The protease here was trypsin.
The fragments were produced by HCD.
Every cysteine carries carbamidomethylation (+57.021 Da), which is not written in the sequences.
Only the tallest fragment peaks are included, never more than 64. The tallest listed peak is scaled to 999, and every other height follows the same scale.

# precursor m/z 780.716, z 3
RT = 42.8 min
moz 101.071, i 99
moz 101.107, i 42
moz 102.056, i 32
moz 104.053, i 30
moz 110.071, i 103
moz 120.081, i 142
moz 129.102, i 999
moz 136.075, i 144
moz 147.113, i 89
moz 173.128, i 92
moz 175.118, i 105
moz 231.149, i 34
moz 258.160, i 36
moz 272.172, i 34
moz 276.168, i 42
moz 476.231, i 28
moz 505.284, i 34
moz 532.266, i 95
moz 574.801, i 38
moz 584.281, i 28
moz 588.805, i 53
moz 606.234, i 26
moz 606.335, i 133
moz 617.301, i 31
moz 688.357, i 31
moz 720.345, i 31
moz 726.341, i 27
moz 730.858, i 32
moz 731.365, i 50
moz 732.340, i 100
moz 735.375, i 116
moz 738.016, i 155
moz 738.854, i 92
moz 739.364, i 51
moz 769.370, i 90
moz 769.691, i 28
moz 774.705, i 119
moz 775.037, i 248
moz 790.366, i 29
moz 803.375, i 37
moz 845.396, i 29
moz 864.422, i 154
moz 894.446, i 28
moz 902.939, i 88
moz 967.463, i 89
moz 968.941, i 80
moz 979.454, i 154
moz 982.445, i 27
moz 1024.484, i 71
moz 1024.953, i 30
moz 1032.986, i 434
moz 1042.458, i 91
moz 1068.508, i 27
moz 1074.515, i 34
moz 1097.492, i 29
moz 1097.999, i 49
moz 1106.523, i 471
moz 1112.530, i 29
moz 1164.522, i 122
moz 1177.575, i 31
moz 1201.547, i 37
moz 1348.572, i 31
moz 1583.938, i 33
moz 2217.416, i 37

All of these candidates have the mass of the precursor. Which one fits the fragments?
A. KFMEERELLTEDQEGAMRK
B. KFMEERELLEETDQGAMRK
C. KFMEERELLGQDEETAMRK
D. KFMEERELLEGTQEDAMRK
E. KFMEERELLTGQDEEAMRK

Option C. Matched b and y fragment ions: 10 for A, 10 for B, 16 for C, 10 for D and 10 for E.

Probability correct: 0.99
Ion assignments: 147.113 -> y1, 505.284 -> y4, 606.335 -> y5, 735.375 -> y6, 864.422 -> y7, 979.454 -> y8, 1164.522 -> y10, 902.939 -> y15²⁺, 967.463 -> y16²⁺, 1032.986 -> y17²⁺, 1106.523 -> y18²⁺, 738.016 -> y18³⁺, 276.168 -> b2, 532.266 -> b8²⁺, 588.805 -> b9²⁺, 738.854 -> b12²⁺, 803.375 -> b13²⁺, 1097.492 -> b18²⁺, 129.102 -> y1-H2O, 894.446 -> y15-NH3²⁺, 1024.484 -> y17-NH3²⁺, 1097.999 -> y18-NH3²⁺, 258.160 -> b2-H2O, 101.107 -> a1, 774.705 -> precursor-H2O³⁺, 775.037 -> precursor-NH3³⁺, 101.071 -> imm(Q), 102.056 -> imm(E), 104.053 -> imm(M), 120.081 -> imm(F)